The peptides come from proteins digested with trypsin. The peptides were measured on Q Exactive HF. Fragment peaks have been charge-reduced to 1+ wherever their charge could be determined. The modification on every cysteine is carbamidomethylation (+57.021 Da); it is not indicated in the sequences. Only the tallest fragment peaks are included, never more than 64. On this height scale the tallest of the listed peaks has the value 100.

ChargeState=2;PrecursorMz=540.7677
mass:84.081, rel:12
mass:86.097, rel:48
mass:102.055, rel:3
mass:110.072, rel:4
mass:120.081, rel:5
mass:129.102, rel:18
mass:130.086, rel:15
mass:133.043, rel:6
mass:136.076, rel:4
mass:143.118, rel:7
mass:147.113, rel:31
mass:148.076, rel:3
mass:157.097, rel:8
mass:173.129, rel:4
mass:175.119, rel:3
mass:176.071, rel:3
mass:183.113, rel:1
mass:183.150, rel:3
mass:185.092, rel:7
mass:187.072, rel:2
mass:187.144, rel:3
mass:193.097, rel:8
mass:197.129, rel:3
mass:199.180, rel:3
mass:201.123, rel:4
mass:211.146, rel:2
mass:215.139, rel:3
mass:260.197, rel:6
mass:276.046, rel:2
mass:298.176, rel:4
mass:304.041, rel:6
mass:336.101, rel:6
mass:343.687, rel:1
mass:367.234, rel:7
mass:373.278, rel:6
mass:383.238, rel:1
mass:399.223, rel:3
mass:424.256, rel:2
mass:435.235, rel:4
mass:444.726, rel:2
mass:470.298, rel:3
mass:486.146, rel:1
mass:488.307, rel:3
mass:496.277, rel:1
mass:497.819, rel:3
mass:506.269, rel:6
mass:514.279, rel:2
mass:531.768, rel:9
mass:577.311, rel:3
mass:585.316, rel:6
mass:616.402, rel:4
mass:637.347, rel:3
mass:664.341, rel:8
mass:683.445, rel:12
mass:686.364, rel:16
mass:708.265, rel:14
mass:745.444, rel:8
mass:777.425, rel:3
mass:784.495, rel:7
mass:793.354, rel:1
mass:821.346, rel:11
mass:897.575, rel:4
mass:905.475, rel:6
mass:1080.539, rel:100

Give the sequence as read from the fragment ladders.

Precursor record: m/z 540.7677 | charge 2+ | neutral mass 1079.521 Da.

Take water plus a proton (19.018) as the start and read the y series from the C-terminus:
y1 147.113: +128.095 = K
y2 260.197: +113.084 = L/I
y3 373.278: +113.081 = L/I
y4 488.307: +115.029 = D
y5 616.402: +128.095 = K
y6 745.444: +129.042 = E
y7 905.475: +160.031 = C(+57.02)
Final y -> MH+: 175.05 = F with the terminal +27.99

b ladder as read from the N-terminus, with a proton (1.007) as the base:
b1 176.071: +175.064 = F with the terminal +27.99
b2 336.101: +160.030 = C(+57.02)
b 708.265: +372.164 = maybe W + W
b 821.346: +113.081 = L/I
From the final b ion to the full peptide (MH+, water subtracted): 241.17 = a gap that could be K + L/I

The peptide comes out as [+27.9949]-FCEKDLLK, calculated mass 1079.532 Da. These steps cannot tell L from I.

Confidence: 90%
Explained peaks: 147.113 is y1 +K; 260.197 is y2 +L; 373.278 is y3 +L; 488.307 is y4 +D; 616.402 is y5 +K; 745.444 is y6 +E; 905.475 is y7 +C; 176.071 is b1 +[+27.9949]-F; 336.101 is b2 +C; 708.265 is b5 +EKD; 821.346 is b6 +L; 129.102 is y1-H2O; 130.086 is y1-NH3; 470.298 is y4-H2O; 444.726 is y7-NH3(2+); 148.076 is a1; 793.354 is a6; 531.768 is precursor-H2O(2+); 1080.539 is precursor; 84.081 is immonium K-NH3; 86.097 is immonium L/I; 102.055 is immonium E; 120.081 is immonium F; 133.043 is immonium C(cam)